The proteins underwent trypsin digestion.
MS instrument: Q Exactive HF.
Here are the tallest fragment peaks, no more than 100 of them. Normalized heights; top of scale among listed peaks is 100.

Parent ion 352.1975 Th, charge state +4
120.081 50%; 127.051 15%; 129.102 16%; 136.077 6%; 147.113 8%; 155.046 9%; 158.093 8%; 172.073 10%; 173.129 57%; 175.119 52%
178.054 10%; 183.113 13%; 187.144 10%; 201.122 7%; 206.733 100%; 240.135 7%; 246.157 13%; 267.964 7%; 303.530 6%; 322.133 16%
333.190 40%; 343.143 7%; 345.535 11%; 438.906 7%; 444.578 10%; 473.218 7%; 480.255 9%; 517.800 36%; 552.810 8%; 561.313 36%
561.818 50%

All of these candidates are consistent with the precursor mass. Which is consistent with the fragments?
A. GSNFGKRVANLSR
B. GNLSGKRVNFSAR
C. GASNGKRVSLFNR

Best fit: B

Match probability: 99%
Peak identities: 120.081 [imm F], 155.046 [b2-NH3], 158.093 [y1-NH3], 172.073 [b2], 173.129 [int(LS-CO)], 175.119 [y1], 183.113 [int(LS-H2O)], 201.122 [int(LS)], 246.157 [y2], 333.190 [y3], 345.535 [y9(3+)], 480.255 [y4], 517.800 [y9(2+)], 561.313 [y10(2+)]